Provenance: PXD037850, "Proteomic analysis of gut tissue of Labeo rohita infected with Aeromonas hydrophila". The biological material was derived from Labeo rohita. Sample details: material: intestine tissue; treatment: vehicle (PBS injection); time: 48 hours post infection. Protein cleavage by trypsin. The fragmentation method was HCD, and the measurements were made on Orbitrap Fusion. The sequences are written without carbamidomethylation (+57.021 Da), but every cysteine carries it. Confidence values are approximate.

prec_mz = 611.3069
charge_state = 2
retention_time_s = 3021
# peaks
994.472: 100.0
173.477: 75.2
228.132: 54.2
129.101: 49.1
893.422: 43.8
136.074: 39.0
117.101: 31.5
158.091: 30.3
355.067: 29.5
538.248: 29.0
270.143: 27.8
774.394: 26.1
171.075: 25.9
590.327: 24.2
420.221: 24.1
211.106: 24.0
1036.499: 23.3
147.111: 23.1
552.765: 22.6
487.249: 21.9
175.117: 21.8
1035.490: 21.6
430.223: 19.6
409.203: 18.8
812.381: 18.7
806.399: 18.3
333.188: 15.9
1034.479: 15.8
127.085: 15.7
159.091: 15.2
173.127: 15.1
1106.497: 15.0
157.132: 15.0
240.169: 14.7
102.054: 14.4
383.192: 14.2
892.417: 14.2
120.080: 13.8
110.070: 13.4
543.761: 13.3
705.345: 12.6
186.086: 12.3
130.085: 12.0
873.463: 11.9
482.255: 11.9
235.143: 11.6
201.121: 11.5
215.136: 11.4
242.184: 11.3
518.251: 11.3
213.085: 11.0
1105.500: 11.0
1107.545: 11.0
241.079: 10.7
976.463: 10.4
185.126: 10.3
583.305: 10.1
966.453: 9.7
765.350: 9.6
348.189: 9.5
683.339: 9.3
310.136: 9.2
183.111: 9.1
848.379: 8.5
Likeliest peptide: VQTSTDGLSWK [99%]
Theoretical neutral mass: 1220.6037 Da
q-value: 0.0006
Measured neutral mass: 1220.599 Da
Order taken from the database: V1-Q2, G7-L8
Peak annotations:
129.101 y1-H2O
130.085 y1-NH3
147.111 y1
159.091 imm W
211.106 b2-NH3
228.132 b2
333.188 y2
420.221 y3
552.765 y10-H2O^2
590.327 y5
705.345 y6
806.399 y7
893.422 y8
976.463 y9-H2O
994.472 y9
1105.500 y10-NH3
1106.497 y10-NH3 iso1